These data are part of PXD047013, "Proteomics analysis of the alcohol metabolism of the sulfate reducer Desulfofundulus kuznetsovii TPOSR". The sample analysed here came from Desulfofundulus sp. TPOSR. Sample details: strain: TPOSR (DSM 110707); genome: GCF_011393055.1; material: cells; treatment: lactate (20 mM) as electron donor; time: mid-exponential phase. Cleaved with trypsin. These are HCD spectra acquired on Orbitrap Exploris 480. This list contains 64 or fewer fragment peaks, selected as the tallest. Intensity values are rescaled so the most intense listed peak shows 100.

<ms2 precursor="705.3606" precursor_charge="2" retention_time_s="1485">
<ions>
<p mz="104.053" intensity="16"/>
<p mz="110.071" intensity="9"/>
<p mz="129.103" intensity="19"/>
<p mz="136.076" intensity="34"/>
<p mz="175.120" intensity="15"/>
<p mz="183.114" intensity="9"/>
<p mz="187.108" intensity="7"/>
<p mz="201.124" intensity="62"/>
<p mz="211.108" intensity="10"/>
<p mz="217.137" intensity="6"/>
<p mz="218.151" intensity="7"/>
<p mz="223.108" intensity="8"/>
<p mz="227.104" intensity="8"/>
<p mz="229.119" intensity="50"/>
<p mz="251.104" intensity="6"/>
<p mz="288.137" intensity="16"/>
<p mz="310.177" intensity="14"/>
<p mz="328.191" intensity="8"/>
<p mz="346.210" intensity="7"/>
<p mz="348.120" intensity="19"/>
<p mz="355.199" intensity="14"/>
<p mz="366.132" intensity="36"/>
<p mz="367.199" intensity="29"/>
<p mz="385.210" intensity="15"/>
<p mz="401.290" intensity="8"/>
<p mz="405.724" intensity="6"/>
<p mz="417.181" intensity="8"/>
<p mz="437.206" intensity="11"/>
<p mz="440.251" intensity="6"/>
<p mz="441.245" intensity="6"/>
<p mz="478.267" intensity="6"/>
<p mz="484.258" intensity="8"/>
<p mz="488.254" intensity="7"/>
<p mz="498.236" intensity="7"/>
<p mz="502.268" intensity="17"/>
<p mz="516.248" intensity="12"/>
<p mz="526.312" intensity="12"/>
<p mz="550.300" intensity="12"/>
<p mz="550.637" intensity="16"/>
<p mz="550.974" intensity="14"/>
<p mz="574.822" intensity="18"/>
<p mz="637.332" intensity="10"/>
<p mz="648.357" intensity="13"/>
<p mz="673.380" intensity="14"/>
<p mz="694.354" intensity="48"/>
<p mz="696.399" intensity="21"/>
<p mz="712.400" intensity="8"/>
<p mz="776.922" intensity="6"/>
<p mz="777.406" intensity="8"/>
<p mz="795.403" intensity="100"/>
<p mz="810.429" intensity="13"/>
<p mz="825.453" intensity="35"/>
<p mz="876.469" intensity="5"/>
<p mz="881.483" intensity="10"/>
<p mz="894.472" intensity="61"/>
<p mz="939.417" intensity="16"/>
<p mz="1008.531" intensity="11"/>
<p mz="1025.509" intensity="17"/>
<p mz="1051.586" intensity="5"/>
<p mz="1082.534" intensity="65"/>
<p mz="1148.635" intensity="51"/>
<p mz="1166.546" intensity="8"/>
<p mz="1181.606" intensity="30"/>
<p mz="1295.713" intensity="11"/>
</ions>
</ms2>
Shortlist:
1) EVVGMVTGSGFQAK	99%
Mods: none
Error: +3.3 ppm
Matched intensity: 54%
Backbone bonds with an ion: 10 of 13
Observed mass: 1408.707 Da
Peak identities: 795.40: y8, 1082.53: y11, 201.12: a2, 894.47: y9, 229.12: b2, 694.35: y7, 1181.61: y12, 367.20: b4-H2O, 129.10: y1-H2O, 1025.51: y10, 104.05: immonium M, 288.14: int(VGM), 385.21: b4, 310.18: b3-H2O, 516.25: b5, 550.30: y5, 637.33: y6, 211.11: b2-H2O, 328.19: b3, 498.24: b5-H2O, 488.25: a5, 346.21: y3, 218.15: y2, 876.47: y9-H2O
Further peaks fit a co-eluting peptide: YSDVPEKFPGIAHFHTIR, 3+, precursor 705.36. Ions: 175.12: y1, 251.10: b2, 366.13: b3, 526.31: y4, 673.38: y5, 881.48: y7, 1051.59: y9, 1148.64: y10, 1295.71: y11